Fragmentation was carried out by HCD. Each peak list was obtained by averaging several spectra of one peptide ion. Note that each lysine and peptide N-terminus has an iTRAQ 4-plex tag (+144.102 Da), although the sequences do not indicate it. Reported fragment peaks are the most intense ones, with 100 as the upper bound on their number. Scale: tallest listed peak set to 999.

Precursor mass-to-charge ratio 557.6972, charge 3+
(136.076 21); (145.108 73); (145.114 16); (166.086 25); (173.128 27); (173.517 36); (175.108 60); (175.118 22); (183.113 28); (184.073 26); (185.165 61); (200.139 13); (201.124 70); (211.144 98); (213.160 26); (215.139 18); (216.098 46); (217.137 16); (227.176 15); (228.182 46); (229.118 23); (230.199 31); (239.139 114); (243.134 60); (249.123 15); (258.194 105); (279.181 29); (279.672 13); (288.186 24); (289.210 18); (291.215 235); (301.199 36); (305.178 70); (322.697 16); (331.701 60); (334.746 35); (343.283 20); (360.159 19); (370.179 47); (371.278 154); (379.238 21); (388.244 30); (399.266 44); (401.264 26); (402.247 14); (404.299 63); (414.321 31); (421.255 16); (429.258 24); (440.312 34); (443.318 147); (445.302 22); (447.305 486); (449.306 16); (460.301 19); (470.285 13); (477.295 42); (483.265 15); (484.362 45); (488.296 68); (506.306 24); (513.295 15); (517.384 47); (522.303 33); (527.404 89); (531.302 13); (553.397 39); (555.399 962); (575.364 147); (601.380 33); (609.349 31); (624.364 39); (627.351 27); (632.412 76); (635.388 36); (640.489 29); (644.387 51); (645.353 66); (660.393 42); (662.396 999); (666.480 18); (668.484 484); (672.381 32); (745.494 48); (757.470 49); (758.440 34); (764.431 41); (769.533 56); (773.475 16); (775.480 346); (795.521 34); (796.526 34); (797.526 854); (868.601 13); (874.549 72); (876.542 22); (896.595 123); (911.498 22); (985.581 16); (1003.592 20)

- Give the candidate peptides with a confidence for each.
  #1 LIALLEVLSQKR | 0.99

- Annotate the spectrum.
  {"y4": 662.396, "b4": 555.399, "b6": 797.526, "y2": 447.305, "b5": 668.484, "y5": 775.480, "b2": 371.278, "y3": 575.364, "b7": 896.595, "b1": 258.194, "a4": 527.404, "intact tag": 145.108, "y6": 874.549, "int. LS": 201.124, "int. SQK": 488.296, "y4-NH3": 645.353, "int. VL-CO": 185.165, "y4++": 331.701, "int. LE": 243.134, "a6": 769.533, "y4-H2O": 644.387, "y5-H2O": 757.470, "int. SQ": 216.098, "y5-NH3": 758.440, "int. LSQK": 601.380, "a3": 414.321, "a1": 230.199, "y5++": 388.244, "a5": 640.489, "int. LS-H2O": 183.113, "int. LS-CO": 173.128, "int. VL": 213.160, "int. QK": 401.264, "y6-NH3++": 429.258, "y3++": 288.186, "int. EV": 229.118, "y1": 175.118, "y5-H2O++": 379.238, "y7": 1003.592, "a2": 343.283, "int. LE-CO": 215.139, "y7-H2O": 985.581, "y4-H2O++": 322.697, "int. LL": 227.176, "a7": 868.601, "y3-NH3++": 279.672, "int. SQK-H2O": 470.285}

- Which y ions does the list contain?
  y1, y2, y3, y4, y5, y6 and y7.

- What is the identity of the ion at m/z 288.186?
  Identity of m/z 288.186: y3++ - the last 3 residues (QKR), charge 2+.

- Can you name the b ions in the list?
  b1, b2, b4, b5, b6 and b7.